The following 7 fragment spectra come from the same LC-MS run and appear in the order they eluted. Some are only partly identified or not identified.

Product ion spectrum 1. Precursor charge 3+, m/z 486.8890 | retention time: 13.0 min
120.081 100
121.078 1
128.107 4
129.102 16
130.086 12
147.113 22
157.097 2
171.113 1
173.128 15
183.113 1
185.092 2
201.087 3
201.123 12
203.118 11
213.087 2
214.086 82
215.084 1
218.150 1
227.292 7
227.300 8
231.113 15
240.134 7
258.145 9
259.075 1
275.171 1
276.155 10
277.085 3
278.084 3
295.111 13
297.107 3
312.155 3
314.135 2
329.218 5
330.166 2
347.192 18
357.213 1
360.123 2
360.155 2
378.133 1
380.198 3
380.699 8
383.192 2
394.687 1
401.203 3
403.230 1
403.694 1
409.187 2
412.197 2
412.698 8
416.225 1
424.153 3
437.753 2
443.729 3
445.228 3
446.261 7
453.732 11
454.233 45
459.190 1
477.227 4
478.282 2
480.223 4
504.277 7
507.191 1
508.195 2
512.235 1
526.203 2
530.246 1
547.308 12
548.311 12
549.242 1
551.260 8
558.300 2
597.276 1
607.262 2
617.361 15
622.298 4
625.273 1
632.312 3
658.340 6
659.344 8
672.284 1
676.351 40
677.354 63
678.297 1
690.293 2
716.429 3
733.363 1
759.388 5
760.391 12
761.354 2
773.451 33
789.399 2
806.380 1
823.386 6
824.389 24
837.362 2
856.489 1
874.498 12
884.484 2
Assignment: TKN(+0.98)SEEFAAAM(+15.99)SR
Estimated probability: 40%
Peaks accounted for: 409.19 -> y3, 480.22 -> y4, 551.26 -> y5, 622.30 -> y6, 690.29 -> b6, 837.36 -> b7, 416.23 -> y4-CH4SO, 558.30 -> y6-CH4SO, 672.28 -> b6-H2O, 120.08 -> Imm-F

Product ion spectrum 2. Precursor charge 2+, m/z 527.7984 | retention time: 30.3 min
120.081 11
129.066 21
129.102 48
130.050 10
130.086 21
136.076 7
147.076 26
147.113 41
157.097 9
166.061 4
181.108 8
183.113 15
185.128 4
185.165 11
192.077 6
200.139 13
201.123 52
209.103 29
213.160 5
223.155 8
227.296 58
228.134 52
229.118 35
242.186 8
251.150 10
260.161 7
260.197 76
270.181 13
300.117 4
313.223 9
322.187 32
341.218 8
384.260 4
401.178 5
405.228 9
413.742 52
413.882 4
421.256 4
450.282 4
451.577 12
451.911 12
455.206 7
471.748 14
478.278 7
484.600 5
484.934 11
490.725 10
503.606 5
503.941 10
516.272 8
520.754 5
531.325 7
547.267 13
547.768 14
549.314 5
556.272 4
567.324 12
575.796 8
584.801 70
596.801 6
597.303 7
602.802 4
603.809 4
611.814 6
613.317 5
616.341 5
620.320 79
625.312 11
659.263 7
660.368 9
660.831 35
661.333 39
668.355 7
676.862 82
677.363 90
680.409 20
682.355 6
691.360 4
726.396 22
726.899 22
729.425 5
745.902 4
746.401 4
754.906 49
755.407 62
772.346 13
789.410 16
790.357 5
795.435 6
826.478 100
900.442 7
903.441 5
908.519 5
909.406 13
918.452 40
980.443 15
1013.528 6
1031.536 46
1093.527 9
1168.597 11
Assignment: VEPLRAELQ
Estimated probability: 95%
PTMs: none; Calculated mass: 1053.5819 Da; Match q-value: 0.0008; Source protein: Apolipoprotein A-I (APOA1, P02647); Specificity: one end was not made by the enzyme
Peaks accounted for: 147.08 -> y1, 260.16 -> y2, 616.34 -> y5, 729.43 -> y6, 826.48 -> y7, 413.74 -> y7(2+), 229.12 -> b2, 795.44 -> b7, 908.52 -> b8, 129.07 -> y1-H2O, 130.05 -> y1-NH3, 405.23 -> y7-NH3(2+), 201.12 -> a2

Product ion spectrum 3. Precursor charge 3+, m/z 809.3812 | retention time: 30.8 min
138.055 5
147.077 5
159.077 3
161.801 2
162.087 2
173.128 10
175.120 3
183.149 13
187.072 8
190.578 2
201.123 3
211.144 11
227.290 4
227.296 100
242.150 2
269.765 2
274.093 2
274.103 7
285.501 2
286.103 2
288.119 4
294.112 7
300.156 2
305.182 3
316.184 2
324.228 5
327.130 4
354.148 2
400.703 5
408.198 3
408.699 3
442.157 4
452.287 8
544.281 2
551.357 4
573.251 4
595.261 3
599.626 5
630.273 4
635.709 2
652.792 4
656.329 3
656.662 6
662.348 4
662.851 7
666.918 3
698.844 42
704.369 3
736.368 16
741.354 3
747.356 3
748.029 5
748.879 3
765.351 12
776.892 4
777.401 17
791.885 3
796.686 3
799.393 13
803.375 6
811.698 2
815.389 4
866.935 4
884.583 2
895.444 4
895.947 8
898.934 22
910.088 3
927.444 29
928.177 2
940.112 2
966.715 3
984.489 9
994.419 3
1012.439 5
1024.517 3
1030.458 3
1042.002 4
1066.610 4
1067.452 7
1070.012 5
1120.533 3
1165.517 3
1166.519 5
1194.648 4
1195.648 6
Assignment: GETGDLGPM(+15.99)GVPGRDGVP(+15.99)GGPGETGK
Estimated probability: 15%
Close rivals: GETGDLGPM(+15.99)GVPGRDGVPGGP(+15.99)GETGK - 15%; GETGDLGPM(+15.99)GVP(+15.99)GRDGVPGGPGETGK - 5%
Peaks accounted for, assuming the first: 305.18 -> y3, 815.39 -> y9, 408.20 -> y9(2+), 698.84 -> y15(2+), 776.89 -> y17(2+), 898.93 -> y19(2+), 927.44 -> y20(2+), 1070.01 -> y23(2+), 1120.53 -> y24(2+), 747.36 -> y24(3+), 187.07 -> b2, 288.12 -> b3, 573.25 -> b6, 630.27 -> b7, 1030.46 -> b11, 866.94 -> y19-CH4SO(2+), 895.44 -> y20-CH4SO(2+), 327.13 -> b4-H2O, 442.16 -> b5-H2O, 1012.44 -> b11-H2O, 1166.52 -> b13-H2O, 159.08 -> a2, 803.38 -> precursor-H2O(3+), 274.10 -> internal TGD, 408.70 -> y9(2+) 13C, 895.95 -> y20-CH4SO(2+) 13C

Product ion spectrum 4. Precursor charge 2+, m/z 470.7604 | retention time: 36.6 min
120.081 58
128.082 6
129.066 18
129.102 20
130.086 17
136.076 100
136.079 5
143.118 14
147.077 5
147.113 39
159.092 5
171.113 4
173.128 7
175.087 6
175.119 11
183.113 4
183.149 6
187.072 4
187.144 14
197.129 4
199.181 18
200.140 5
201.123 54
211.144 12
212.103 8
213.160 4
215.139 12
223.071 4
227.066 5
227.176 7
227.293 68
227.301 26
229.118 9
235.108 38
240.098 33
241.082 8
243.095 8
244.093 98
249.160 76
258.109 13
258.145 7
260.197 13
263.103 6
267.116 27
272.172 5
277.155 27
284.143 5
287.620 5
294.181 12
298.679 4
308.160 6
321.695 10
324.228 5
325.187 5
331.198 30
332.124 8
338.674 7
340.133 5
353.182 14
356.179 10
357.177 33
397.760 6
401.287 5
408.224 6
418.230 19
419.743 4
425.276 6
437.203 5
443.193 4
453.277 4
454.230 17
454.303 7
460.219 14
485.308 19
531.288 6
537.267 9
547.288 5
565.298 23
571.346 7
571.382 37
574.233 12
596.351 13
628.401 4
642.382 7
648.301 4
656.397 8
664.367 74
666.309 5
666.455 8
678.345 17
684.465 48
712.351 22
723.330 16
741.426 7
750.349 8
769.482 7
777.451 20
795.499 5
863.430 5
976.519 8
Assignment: YLVFSPSK
Estimated probability: 99%
PTMs: none; Calculated mass: 939.5066 Da; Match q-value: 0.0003; Source protein: Alpha-2-macroglobulin (A2M, P01023); Specificity: one end was not made by the enzyme
Peaks accounted for: 147.11 -> y1, 331.20 -> y3, 418.23 -> y4, 565.30 -> y5, 664.37 -> y6, 777.45 -> y7, 277.16 -> b2, 129.10 -> y1-H2O, 130.09 -> y1-NH3, 547.29 -> y5-H2O, 249.16 -> a2, 120.08 -> Imm-F, 136.08 -> Imm-Y

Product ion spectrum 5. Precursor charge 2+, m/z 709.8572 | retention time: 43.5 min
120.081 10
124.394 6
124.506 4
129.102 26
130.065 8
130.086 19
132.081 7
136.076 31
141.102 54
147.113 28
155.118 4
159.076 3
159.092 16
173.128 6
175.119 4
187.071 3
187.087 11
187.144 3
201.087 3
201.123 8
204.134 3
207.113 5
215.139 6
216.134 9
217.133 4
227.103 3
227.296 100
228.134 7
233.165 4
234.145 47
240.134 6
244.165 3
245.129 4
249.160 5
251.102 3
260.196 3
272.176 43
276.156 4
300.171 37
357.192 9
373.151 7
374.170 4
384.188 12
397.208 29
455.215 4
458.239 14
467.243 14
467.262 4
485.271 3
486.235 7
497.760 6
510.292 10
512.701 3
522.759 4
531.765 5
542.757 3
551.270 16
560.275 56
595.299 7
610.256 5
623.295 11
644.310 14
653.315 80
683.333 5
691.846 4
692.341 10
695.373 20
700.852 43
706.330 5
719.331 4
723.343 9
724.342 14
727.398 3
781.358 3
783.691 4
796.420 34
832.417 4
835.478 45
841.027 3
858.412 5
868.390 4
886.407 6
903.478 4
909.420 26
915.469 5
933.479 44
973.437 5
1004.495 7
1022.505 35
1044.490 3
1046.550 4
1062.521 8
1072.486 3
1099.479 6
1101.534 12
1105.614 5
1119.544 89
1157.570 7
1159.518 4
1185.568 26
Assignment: LWGEHTGQLYSK
Estimated probability: 99%
PTMs: none; Calculated mass: 1417.6990 Da; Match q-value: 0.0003; Source protein: Apolipoprotein B-100 (APOB, P04114); Specificity: one end was not made by the enzyme
Peaks accounted for: 147.11 -> y1, 234.15 -> y2, 397.21 -> y3, 510.29 -> y4, 695.37 -> y6, 796.42 -> y7, 933.48 -> y8, 467.24 -> y8(2+), 1062.52 -> y9, 531.77 -> y9(2+), 1119.54 -> y10, 560.28 -> y10(2+), 653.32 -> y11(2+), 300.17 -> b2, 357.19 -> b3, 486.24 -> b4, 623.30 -> b5, 724.34 -> b6, 781.36 -> b7, 909.42 -> b8, 455.22 -> b8(2+), 1022.51 -> b9, 1185.57 -> b10, 129.10 -> y1-H2O, 130.09 -> y1-NH3, 216.13 -> y2-H2O, 915.47 -> y8-H2O, 458.24 -> y8-H2O(2+), 522.76 -> y9-H2O(2+), 1101.53 -> y10-H2O, 551.27 -> y10-H2O(2+), 644.31 -> y11-H2O(2+), 706.33 -> b6-H2O, 1004.50 -> b9-H2O, 272.18 -> a2, 595.30 -> a5, 1157.57 -> a10, 700.85 -> precursor-H2O(2+), 159.08 -> internal TG, 187.07 -> internal GE, 251.10 -> internal YS, 373.15 -> internal WGE, 136.08 -> Imm-Y, 159.09 -> Imm-W

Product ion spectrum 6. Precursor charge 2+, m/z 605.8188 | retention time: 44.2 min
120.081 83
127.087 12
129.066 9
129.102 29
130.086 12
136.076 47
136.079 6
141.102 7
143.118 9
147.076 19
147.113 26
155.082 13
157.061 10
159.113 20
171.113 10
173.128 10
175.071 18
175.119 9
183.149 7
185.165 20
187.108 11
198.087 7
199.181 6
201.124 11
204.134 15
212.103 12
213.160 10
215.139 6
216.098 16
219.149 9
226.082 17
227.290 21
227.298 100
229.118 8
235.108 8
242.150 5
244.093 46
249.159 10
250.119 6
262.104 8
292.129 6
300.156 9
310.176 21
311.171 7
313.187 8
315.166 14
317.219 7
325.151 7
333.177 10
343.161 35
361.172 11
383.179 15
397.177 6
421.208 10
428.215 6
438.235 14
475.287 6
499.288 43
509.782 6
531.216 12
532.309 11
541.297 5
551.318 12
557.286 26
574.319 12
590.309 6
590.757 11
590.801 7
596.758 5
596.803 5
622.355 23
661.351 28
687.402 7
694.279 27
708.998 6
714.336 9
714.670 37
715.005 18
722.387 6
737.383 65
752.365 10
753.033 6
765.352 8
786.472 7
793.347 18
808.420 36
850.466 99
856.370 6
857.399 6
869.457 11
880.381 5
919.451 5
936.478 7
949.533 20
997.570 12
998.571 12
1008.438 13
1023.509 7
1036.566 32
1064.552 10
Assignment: SSSVIDALQYK
Estimated probability: 99%
PTMs: none; Calculated mass: 1209.6241 Da; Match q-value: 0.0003; Source protein: Apolipoprotein B-100 (APOB, P04114); Specificity: one end was not made by the enzyme
Peaks accounted for: 147.11 -> y1, 310.18 -> y2, 438.24 -> y3, 551.32 -> y4, 622.36 -> y5, 737.38 -> y6, 850.47 -> y7, 949.53 -> y8, 1036.57 -> y9, 175.07 -> b2, 262.10 -> b3, 361.17 -> b4, 129.10 -> y1-H2O, 130.09 -> y1-NH3, 421.21 -> y3-NH3, 509.78 -> y9-H2O(2+), 157.06 -> b2-H2O, 244.09 -> b3-H2O, 343.16 -> b4-H2O, 147.08 -> a2, 333.18 -> a4, 300.16 -> internal IDA, 313.19 -> internal ALQ, 428.22 -> internal DALQ, 136.08 -> Imm-Y

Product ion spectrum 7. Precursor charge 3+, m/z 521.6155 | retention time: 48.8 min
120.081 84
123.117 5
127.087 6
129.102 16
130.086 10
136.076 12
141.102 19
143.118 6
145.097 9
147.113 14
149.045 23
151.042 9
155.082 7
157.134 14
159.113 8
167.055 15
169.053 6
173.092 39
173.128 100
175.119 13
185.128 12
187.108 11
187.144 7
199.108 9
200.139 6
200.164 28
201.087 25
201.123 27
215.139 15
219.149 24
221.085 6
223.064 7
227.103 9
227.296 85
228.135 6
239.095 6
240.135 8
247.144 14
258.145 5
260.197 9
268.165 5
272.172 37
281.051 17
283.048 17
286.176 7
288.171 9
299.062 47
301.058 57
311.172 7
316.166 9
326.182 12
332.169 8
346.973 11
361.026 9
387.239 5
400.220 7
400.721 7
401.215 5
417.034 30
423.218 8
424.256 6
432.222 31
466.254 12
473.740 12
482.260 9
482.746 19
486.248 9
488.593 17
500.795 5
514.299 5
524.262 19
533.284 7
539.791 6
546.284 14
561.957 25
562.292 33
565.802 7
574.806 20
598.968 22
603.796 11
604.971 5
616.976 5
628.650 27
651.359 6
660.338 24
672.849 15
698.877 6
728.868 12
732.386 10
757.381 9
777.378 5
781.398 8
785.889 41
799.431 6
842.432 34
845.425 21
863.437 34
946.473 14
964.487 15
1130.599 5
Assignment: none found

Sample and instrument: The sample under study is from Homo sapiens. Cleavage enzyme: trypsin. Instrument and fragmentation method: Orbitrap Exploris 480, HCD.